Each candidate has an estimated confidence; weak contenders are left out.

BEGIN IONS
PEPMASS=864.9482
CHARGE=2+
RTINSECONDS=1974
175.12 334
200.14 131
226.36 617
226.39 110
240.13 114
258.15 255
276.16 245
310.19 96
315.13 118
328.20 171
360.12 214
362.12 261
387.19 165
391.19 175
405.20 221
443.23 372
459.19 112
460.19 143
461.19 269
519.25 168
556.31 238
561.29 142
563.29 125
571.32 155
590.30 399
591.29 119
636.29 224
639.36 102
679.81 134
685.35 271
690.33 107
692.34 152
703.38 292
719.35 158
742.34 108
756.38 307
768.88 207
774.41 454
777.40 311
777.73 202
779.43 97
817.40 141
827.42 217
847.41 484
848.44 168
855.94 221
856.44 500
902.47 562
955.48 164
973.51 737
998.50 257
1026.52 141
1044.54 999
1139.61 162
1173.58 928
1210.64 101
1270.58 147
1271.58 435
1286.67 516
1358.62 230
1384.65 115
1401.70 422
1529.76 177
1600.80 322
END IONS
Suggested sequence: KAQDLEAAQALAQSER
Chance of being right: 99%
Other possibilities: n/a
Monoisotopic mass: 1727.8802 Da
Bonds covered: 14 of 15
Source protein: Unconventional myosin-Vb (MYO5B, Q9ULV0)
Protein positions: 1433-1448
Taxon: Homo sapiens
Measured neutral mass: 1727.882 Da
Peak labels:
y1	175.12
b2	200.14
b3-H2O	310.19
int(AQD)	315.13
b3	328.20
y3	391.19
b4	443.23
y4	519.25
b5	556.31
b6	685.35
y6	703.38
b7	756.38
y7	774.41
b8	827.42
prec-H2O^2	855.94
prec-NH3^2	856.44
y8	902.47
b9	955.48
y9	973.51
b10	1026.52
y10	1044.54
b11	1139.61
y11	1173.58
b12	1210.64
y12	1286.67
y13	1401.70
y14	1529.76
y15	1600.80

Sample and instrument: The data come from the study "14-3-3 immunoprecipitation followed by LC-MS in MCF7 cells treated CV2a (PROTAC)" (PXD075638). The sample under study is from Homo sapiens. Sample details: strain: MCF7; material: cells; extract: pan-14-3-3 immunoprecipitation. The peptides result from digestion with trypsin. The spectra come from Orbitrap Exploris 480, and fragmentation was by HCD.